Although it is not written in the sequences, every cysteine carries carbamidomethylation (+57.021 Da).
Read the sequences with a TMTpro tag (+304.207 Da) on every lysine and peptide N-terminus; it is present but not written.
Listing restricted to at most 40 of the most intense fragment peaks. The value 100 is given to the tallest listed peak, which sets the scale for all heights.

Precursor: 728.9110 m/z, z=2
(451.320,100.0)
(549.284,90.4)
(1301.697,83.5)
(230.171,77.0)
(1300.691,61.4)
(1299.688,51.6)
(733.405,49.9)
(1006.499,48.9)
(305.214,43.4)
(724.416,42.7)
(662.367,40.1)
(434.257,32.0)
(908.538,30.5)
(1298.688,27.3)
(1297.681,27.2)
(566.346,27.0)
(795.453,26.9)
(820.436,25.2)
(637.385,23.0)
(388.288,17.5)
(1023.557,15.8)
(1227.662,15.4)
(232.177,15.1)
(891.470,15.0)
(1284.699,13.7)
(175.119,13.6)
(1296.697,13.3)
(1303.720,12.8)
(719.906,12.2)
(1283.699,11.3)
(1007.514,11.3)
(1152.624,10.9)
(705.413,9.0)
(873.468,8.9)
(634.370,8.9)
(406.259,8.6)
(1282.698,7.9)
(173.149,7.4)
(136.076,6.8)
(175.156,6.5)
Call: EDLASADK
P(correct): 0.99
Alternative assignments: -
Modified residues: only the fixed ones
Calculated monoisotopic mass: 1455.8066 Da
Intensity explained: 57%
Backbone bonds with an ion: 7 of 7
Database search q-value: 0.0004
Labelled peaks:
mz,ion
451.320,y1
566.346,y2
637.385,y3
724.416,y4
795.453,y5
908.538,y6
1023.557,y7
434.257,b1
549.284,b2
662.367,b3
733.405,b4
820.436,b5
891.470,b6
1006.499,b7
873.468,b6-H2O
406.259,a1
634.370,a3
705.413,a4
719.906,precursor-H2O++
305.214,intact tag

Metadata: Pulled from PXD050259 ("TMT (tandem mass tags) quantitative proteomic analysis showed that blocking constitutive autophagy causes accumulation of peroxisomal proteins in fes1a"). Source organism: Arabidopsis thaliana. Experimental condition: material: seedlings; medium: MS solid medium. enzyme=trypsin. The spectra come from Q Exactive HF, and fragmentation was by HCD.